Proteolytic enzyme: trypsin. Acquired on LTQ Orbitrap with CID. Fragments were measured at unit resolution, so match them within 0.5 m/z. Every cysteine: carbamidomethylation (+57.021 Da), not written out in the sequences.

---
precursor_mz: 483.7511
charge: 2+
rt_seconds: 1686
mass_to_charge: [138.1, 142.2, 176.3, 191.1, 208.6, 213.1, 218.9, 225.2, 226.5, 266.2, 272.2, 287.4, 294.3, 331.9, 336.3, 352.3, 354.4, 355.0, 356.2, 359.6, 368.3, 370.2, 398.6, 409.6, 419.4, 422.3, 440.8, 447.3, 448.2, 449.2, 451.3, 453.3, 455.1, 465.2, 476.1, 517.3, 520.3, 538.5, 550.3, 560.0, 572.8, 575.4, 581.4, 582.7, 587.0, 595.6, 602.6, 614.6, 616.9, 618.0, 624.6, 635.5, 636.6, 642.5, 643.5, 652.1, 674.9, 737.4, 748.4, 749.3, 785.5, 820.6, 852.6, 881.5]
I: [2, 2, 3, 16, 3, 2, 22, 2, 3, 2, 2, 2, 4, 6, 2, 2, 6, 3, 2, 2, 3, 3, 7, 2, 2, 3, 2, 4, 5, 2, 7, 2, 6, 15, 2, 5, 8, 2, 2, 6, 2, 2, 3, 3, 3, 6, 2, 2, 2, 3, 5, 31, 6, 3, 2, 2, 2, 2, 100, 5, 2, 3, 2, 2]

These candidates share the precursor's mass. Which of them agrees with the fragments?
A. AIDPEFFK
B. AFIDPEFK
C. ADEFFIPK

B, peptide AFIDPEFK. b and y ions with a match: 4 for A, 9 for B and 2 for C.

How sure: 0.99
Marked peaks: y6 (748.4), y5 (635.5), b2 (218.9), a2 (191.1), y4 (520.3), y5 M+1 (636.6), y6 M+1 (749.3), y2 (294.3), b4 (447.3)